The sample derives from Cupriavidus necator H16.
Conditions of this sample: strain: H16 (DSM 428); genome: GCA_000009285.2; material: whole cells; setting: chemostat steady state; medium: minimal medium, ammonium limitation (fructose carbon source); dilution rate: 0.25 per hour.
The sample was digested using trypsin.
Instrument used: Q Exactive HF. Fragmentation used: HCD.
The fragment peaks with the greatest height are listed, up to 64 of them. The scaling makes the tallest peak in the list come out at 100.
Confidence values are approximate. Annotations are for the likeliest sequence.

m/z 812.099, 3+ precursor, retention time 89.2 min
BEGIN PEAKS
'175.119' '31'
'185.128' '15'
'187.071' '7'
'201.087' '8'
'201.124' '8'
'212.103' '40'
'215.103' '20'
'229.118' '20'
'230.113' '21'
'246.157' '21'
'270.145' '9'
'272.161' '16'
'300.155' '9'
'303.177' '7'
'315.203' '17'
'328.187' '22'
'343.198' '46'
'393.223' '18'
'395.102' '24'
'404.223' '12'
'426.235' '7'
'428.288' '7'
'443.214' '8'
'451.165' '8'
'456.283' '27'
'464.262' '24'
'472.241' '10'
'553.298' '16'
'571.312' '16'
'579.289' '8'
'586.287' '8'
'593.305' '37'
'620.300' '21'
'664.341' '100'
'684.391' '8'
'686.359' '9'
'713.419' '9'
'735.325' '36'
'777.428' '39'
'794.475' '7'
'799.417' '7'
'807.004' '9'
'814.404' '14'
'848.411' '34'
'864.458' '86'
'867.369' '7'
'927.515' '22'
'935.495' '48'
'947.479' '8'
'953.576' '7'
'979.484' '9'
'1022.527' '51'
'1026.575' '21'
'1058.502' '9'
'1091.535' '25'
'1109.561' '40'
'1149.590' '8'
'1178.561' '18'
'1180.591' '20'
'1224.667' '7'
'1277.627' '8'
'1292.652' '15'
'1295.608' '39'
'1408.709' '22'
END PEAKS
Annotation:
175.119 → y1
246.157 → y2
393.223 → y3
464.262 → y4
593.305 → y5
664.341 → y6
777.428 → y7
864.458 → y8
935.495 → y9
1022.527 → y10
1109.561 → y11
1180.591 → y12
1408.709 → y14
230.113 → b3
343.198 → b4
456.283 → b5
713.419 → b8
927.515 → b10
1026.575 → b11
212.103 → b3-H2O
794.475 → b9-H2O
315.203 → a4
428.288 → a5
185.128 → int. AL
187.071 → int. DA
201.087 → int. AE
201.124 → int. LS
215.103 → int. VD
229.118 → int. ID
272.161 → int. SAL
300.155 → int. IDA
328.187 → int. LVD
443.214 → int. DVID
Interpretation: ASALLSGLVDVIDASSASIAEAFAR (very strong, 99%)
Modifications: none; Elemental formula: C106H176N28O37; Calculated monoisotopic mass: 2433.2751 Da; Backbone bonds with an ion: 18 of 24; Source protein: ABC transporter substrate-binding protein (H16_A1300, Q0KC31); Location: 231-255; Organism: Cupriavidus necator; Observed mass: 2433.275 Da; Residues the ladder does not order: A1-A3, S6-L8, V9-D10, I12-D13